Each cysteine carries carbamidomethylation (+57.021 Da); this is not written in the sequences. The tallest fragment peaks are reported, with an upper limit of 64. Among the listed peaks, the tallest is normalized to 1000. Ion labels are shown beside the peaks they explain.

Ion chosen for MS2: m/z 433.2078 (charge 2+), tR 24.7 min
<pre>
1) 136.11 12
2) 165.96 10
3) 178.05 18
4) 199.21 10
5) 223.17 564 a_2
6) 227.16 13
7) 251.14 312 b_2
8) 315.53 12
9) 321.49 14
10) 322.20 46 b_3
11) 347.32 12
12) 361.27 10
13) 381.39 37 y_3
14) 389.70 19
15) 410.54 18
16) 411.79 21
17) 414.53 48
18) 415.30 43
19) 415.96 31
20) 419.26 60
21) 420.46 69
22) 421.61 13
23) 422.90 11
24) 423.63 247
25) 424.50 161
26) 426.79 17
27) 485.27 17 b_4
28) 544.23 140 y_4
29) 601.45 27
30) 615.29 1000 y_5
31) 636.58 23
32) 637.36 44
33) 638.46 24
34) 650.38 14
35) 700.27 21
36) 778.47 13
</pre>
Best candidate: SYAYFSK - 0.98
Mods: none
Theoretical neutral mass: 864.4018 Da
Mass error: -0.8 ppm
Share of listed intensity explained: 67%
Observed mass: 864.401 Da

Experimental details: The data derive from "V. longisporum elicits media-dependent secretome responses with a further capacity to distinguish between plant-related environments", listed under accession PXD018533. Origin (species): Verticillium longisporum. Recorded for this sample: strain: Vl43; material: culture supernatant (exoproteome); medium: simulated xylem medium; time: 4 days in test medium after 4 days pre-culture. enzyme=trypsin. Instrument: LTQ Orbitrap Velos, CID. Fragment masses are of low resolution, good to about 0.5 m/z.